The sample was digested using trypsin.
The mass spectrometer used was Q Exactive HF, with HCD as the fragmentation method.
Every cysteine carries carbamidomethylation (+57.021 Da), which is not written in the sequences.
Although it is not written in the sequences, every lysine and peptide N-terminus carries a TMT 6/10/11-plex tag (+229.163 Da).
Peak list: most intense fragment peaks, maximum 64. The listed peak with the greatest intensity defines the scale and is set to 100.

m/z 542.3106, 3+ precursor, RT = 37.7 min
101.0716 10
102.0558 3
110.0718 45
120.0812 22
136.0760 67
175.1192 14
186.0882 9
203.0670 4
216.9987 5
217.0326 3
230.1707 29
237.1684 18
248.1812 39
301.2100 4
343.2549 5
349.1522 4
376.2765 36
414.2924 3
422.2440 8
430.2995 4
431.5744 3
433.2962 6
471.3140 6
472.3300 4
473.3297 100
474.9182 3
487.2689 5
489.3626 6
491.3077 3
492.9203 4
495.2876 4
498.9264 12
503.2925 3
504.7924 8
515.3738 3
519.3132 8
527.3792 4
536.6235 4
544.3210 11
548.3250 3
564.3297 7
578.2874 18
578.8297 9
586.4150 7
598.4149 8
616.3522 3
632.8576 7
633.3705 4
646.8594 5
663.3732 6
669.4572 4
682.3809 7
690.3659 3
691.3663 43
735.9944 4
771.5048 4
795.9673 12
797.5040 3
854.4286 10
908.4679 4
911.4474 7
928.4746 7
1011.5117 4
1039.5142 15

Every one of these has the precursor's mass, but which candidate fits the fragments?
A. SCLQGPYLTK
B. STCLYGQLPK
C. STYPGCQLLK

Option: B; peptide: STCLYGQLPK. Matched b and y fragment ions: 1 for A, 9 for B and 2 for C.

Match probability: 99%
Fragment ions: 101.0716 = Q immonium, 136.0760 = Y immonium, 186.0882 = internal GQ, 230.1707 = whole tag, 237.1684 = y2++, 349.1522 = internal YGQ, 376.2765 = y1+, 473.3297 = y2+, 578.2874 = b3+, 586.4150 = y3+, 663.3732 = a4+, 691.3663 = b4+, 854.4286 = b5+, 911.4474 = b6+, 1011.5117 = a7+, 1039.5142 = b7+